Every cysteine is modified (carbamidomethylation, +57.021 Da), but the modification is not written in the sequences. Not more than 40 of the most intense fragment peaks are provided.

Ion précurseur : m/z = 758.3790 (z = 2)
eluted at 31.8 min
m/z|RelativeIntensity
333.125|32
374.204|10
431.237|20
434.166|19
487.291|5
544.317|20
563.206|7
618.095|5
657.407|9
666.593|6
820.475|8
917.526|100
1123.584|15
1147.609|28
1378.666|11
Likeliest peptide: HACTEPYIIAANR
Probability correct: 99%
Molecular formula: C65H102N20O20S; Precursor mass error: +8.9 ppm; Bonds covered: 7 of 12; Neutral mass: 1514.743 Da; Peptide ends: one end was not made by the enzyme; Stretches of unproven order: A2-C3, T4-E5, A10-R13
Assigned peaks: int ACT = 333.125; y4 = 431.237; int PYII = 487.291; y5 = 544.317; y6 = 657.407; y7 = 820.475; y8 = 917.526; y10 = 1147.609; y12 = 1378.666

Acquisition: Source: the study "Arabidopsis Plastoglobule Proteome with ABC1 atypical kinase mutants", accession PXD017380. Species: Arabidopsis thaliana. Recorded for this sample: strain: Col-0; time: 2.5 weeks growth; medium: soil, 16 hour photoperiod. Digestion protease: trypsin. What were the spectra measured on? Q Exactive.